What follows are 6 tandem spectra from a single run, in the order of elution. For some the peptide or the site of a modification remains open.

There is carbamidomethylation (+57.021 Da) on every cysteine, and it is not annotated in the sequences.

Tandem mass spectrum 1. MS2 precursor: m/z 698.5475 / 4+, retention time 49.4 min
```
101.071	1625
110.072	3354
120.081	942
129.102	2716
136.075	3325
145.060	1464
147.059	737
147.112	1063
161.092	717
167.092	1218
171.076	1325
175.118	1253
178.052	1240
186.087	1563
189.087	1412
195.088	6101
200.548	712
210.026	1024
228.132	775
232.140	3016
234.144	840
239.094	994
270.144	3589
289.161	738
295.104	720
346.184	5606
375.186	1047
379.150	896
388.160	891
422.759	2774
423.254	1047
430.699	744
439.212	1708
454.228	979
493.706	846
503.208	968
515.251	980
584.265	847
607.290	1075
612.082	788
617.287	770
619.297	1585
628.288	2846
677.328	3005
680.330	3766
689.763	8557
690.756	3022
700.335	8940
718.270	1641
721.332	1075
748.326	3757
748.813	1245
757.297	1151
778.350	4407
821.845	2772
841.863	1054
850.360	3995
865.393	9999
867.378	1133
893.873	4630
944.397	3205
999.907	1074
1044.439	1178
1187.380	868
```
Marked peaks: 195.09 -> b2 | 893.87 -> y18^2 | 850.36 -> y17^2 | 748.33 -> y15^2 | 110.07 -> imm(H) | 136.08 -> imm(Y) | 944.40 -> y19^2 | 628.29 -> y6 | 821.85 -> y16^2 | 129.10 -> y1-18 | 718.27 -> b7 | 101.07 -> imm(Q) | 167.09 -> a2 | 1044.44 -> y11 | 757.30 -> b8-18 | 999.91 -> y20-17^2 | 147.11 -> y1 | 841.86 -> y17-17^2 | 454.23 -> y4 | 120.08 -> imm(F) | 379.15 -> b8-18^2 | 388.16 -> b8^2 | 493.71 -> b10-18^2 | 234.14 -> y2
Sequence: GHYESGSGQTSGFGQHESGSGQSSGYSK isolated at M+1, very likely, 90%
Stretches of unproven order: G1-H2, Y3-S7, G14-E17, S18-Q22, G25-Y26

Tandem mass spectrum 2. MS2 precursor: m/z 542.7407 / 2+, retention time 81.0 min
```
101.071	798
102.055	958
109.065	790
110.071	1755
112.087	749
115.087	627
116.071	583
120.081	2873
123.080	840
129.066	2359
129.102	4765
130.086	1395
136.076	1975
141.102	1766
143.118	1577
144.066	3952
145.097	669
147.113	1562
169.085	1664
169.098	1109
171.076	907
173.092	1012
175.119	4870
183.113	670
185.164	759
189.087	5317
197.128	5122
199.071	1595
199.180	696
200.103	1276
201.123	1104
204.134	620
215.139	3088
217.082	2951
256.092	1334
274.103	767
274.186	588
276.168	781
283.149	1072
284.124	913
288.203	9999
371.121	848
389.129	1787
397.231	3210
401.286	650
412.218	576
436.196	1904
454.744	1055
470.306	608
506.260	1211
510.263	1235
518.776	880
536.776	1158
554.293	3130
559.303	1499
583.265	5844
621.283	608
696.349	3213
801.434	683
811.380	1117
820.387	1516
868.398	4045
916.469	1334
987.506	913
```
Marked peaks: 583.27 -> y4 | 189.09 -> a2 | 175.12 -> y1 | 868.40 -> y7 | 696.35 -> y5 | 217.08 -> b2 | 120.08 -> imm(F) | 436.20 -> y3 | 389.13 -> b4 | 199.07 -> b2-18 | 256.09 -> b3-18 | 811.38 -> y6 | 371.12 -> b4-18 | 276.17 -> y2 | 274.10 -> b3 | 112.09 -> imm(R-17)
Sequence: DTGDIFCTR, likely, 70%; alternatively DTGN(+0.98)LFCTR, long shot, 20%

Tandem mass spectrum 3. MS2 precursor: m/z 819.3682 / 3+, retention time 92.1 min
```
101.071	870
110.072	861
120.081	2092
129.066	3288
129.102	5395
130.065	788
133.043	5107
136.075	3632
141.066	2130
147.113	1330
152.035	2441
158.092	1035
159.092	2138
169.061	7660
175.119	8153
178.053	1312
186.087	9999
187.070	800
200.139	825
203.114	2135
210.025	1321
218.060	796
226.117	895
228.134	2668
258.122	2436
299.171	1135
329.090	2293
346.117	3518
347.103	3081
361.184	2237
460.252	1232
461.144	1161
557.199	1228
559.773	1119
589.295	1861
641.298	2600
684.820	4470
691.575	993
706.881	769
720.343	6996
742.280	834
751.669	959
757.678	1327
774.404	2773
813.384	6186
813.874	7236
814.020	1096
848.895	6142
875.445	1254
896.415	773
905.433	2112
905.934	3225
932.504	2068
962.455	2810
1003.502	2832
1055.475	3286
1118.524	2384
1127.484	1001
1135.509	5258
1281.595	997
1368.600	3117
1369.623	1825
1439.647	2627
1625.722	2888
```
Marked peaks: 186.09 -> b2 | 175.12 -> y1 | 169.06 -> b2-17 | 720.34 -> y13^2 | 813.38 -> y14^2 | 848.90 -> y15^2 | 1135.51 -> y20^2 | 133.04 -> imm(C(cam)) | 684.82 -> y12^2 | 136.08 -> imm(Y) | 346.12 -> b3 | 1055.48 -> y19^2 | 905.93 -> y16^2+i | 1625.72 -> y14 | 1003.50 -> y9 | 962.46 -> y17^2 | 774.40 -> y7 | 228.13 -> int(NL) | 1439.65 -> y13 | 641.30 -> y11^2 | 258.12 -> int(AW) | 1118.52 -> y10 | 329.09 -> b3-17 | 361.18 -> y3 | 159.09 -> imm(W) | 905.43 -> y16^2 | 589.30 -> y5 | 875.45 -> y8 | 460.25 -> y4 | 461.14 -> int(CGEN) | 299.17 -> int(NLA) | 559.77 -> y10^2 | 158.09 -> a2 | 1281.60 -> y11 | 101.07 -> imm(Q) | 742.28 -> b7-17 | 200.14 -> int(NL-28) | 187.07 -> int(GE) | 218.06 -> int(CG) | 896.42 -> y16-18^2
Sequence: GQCGENLAWASYDQTGKEVADR isolated at M+1, very likely, 90%
Stretches of unproven order: G1-Q2, G4-E5, G16-K17, A20-D21

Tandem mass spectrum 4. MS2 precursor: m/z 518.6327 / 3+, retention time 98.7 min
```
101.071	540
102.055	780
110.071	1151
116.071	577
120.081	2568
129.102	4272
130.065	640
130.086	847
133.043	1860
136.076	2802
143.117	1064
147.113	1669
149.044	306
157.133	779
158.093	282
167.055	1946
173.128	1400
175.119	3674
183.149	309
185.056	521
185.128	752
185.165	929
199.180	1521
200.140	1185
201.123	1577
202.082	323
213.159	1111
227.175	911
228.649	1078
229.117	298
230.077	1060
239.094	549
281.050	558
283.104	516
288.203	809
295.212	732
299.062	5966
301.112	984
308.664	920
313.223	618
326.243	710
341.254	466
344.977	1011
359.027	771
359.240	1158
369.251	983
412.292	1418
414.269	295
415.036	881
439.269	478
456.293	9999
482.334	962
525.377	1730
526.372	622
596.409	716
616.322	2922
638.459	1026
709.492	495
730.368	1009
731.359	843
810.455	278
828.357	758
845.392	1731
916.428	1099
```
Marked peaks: 456.29 -> y4 | 175.12 -> y1 | 616.32 -> y5 | 133.04 -> imm(C(cam)) | 845.39 -> y7 | 525.38 -> b5 | 199.18 -> int(IL-28) | 412.29 -> b4 | 200.14 -> b2 | 359.24 -> y3 | 213.16 -> int(LV) | 916.43 -> y8 | 228.65 -> y4^2 | 230.08 -> int(N(+0.98)N) | 638.46 -> b6 | 730.37 -> y6 | 301.11 -> int(AN(+0.98)N) | 185.17 -> int(LV-28) | 308.66 -> y5^2 | 227.18 -> int(IL) | 288.20 -> y2 | 157.13 -> int(LA-28) | 185.13 -> int(LA) | 295.21 -> b3-18 | 326.24 -> int(LVI) | 313.22 -> b3 | 709.49 -> b7 | 439.27 -> y4-17 | 341.25 -> int(KLV) | 202.08 -> int(N(+0.98)N-28) | 158.09 -> y1-17
Sequence: AKLVILAN(+0.98)NCPALR, toss-up, 60%; alternatively AKLVILANN(+0.98)CPALR, toss-up, 40%

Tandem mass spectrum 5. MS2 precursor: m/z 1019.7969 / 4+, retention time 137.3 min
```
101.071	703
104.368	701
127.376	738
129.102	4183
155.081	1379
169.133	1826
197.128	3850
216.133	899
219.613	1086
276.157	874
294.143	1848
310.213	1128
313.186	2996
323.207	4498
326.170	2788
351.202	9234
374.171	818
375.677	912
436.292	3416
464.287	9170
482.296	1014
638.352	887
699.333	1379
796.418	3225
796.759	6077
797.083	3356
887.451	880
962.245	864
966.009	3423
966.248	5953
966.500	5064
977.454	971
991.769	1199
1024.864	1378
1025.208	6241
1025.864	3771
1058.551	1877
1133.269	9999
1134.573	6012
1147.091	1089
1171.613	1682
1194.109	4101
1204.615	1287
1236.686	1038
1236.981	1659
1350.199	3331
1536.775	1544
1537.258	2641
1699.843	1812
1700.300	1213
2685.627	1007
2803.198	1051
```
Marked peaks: 1133.27 -> y30^3 | 351.20 -> int(PGPV) | 796.76 -> y21^3+i | 1134.57 -> y9 | 323.21 -> int(KPP) | 129.10 -> y1-18 | 1194.11 -> y21^2 | 966.01 -> y35^4 | 1350.20 -> y24^2 | 796.42 -> y21^3 | 313.19 -> int(PSK) | 326.17 -> int(PEV) | 1536.78 -> y27^2 | 699.33 -> int(PEVPFE) | 1024.86 -> y27^3 | 375.68 -> y6-17^2 | 638.35 -> y5 | 887.45 -> b9-18 | 276.16 -> y2
Sequence: (+43.01)-ATPGPVIPEVPFEPSKPPVIEGLSPTVYRNPESFKEK, toss-up, 60%

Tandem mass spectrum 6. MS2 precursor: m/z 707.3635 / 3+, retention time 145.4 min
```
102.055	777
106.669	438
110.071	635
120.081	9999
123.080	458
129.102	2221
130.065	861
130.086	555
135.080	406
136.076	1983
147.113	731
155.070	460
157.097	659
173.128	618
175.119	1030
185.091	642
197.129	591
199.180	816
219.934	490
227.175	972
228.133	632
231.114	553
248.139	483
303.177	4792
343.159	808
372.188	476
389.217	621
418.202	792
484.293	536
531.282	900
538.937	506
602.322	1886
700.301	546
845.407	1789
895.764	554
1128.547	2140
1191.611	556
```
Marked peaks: 120.08 -> imm(F) | 303.18 -> y2 | 1128.55 -> y10 | 602.32 -> y5 | 845.41 -> y7 | 175.12 -> y1 | 227.18 -> int(LI) | 531.28 -> y4 | 199.18 -> int(LI-28) | 343.16 -> int(VNE) | 418.20 -> y3 | 102.06 -> imm(E) | 157.10 -> int(PS-28) | 185.09 -> int(PS) | 389.22 -> b3 | 484.29 -> b4-18 | 248.14 -> a2 | 372.19 -> b3-17
Sequence: QFLILN(+0.98)DFPSVNEAIDQR, toss-up, 60%; alternatively QFLILNDFPSVNEAIDQR isolated at M+1, long shot, 25%

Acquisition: Biological source: Homo sapiens. Recorded for this sample: strain: primary erythroid progenitor (CFU-E) cells; material: whole cell lysate; clinical group: healthy donor; treatment: unstimulated, growth factor deprived; method: label-free LC-MS/MS, Q Exactive. Cleavage enzyme: trypsin. Fragmentation used: HCD.